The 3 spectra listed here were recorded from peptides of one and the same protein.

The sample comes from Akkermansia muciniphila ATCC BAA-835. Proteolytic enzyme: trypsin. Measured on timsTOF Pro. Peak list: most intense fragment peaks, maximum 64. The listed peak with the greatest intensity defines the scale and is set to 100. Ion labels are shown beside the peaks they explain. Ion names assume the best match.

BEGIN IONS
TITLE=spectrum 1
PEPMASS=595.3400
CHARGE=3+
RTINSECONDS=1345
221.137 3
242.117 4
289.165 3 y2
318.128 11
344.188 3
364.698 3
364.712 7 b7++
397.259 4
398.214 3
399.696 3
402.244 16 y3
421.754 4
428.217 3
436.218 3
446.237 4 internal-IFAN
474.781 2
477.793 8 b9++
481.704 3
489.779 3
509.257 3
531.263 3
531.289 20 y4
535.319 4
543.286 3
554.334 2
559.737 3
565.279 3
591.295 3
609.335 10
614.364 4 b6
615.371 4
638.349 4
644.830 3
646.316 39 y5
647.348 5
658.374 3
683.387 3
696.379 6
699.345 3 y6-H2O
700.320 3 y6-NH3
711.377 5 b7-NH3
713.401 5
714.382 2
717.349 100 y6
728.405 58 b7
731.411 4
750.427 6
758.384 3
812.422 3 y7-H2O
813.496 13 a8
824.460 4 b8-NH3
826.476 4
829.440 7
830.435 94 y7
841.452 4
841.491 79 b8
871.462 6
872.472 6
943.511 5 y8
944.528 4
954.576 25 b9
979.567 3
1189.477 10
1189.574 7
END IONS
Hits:
1. KGPIFANLILADEINR [0.99]

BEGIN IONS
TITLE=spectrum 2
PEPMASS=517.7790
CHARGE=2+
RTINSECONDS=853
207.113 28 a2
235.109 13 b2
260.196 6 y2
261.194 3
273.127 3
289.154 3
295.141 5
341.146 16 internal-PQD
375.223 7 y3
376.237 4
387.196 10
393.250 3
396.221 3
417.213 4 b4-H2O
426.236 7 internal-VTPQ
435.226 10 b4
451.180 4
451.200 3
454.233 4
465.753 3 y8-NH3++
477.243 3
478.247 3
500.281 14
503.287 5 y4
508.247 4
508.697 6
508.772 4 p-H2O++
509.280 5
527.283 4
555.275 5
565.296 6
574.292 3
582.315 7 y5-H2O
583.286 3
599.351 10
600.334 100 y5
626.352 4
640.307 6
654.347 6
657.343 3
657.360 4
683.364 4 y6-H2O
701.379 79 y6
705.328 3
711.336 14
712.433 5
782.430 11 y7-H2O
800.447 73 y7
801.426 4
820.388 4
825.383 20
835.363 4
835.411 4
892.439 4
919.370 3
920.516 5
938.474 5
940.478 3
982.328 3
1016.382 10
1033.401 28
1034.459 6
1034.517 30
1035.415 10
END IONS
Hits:
1. SFVTPQDIK [0.99]

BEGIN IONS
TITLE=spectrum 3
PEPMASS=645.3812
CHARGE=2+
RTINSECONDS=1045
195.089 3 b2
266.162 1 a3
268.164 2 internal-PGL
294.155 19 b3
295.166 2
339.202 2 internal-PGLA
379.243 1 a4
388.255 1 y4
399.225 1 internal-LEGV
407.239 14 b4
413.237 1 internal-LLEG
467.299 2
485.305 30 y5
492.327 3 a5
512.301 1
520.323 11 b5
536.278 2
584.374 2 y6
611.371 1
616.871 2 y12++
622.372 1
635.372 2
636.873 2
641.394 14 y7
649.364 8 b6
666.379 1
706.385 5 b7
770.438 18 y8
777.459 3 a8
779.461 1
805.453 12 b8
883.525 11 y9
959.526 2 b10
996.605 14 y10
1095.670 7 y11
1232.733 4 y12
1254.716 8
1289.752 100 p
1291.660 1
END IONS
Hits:
1. GHVLLEGVPGLAK [0.99]

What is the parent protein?
ATPase associated with various cellular activities AAA_3 (Amuc_1781, B2UMP3).

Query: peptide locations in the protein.
GHVLLEGVPGLAK (46-58), KGPIFANLILADEINR (104-119), SFVTPQDIK (281-289).

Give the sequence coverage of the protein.
Sequence coverage is 12% (38 of 327 residues).